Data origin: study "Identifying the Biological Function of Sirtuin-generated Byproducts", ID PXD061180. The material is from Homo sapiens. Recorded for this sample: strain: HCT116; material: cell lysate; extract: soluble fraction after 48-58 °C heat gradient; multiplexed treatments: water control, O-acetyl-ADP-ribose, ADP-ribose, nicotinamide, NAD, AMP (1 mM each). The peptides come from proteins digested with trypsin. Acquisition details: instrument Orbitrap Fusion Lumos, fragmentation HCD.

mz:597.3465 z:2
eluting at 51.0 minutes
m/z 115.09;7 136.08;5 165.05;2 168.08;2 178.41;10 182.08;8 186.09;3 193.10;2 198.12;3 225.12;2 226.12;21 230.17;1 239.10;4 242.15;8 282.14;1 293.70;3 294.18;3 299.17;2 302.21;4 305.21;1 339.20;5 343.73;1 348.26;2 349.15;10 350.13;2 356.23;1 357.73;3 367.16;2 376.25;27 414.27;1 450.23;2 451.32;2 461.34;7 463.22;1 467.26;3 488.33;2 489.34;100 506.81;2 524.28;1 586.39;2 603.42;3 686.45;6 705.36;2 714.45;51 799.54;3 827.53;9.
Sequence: (+304.21)-AIPQLQGY
Estimated confidence: 99%
Mods: a TMTpro tag on the N-terminus
Elemental formula: C49[13C]7H89N11[15N]2O15
Theoretical neutral mass: 1192.6777 Da
Mass error: +0.7 ppm
Matched intensity: 84%
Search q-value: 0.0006
Protein: Large ribosomal subunit protein eL6 (RPL6, Q02878)
Fragment annotation: y1 +Y at 182.08, y2 +G at 239.10, y3 +Q at 367.16, y6 +PQL at 705.36, b1 +(+304.21)-A at 376.25, b2 +I at 489.34, b3 +P at 586.39, b4 +Q at 714.45, b5 +L at 827.53, y3-18 at 349.15, y3-17 at 350.13, y4-17 at 463.22, a1 at 348.26, a2 at 461.34, a4 at 686.45, a5 at 799.54, QG internal at 186.09, PQ-28 internal at 198.12, PQ internal at 226.12, QL internal at 242.15, LQG internal at 299.17, IPQ internal at 339.20, PQLQ internal at 467.26, PQLQG internal at 524.28, immonium Y at 136.08, intact tag at 305.21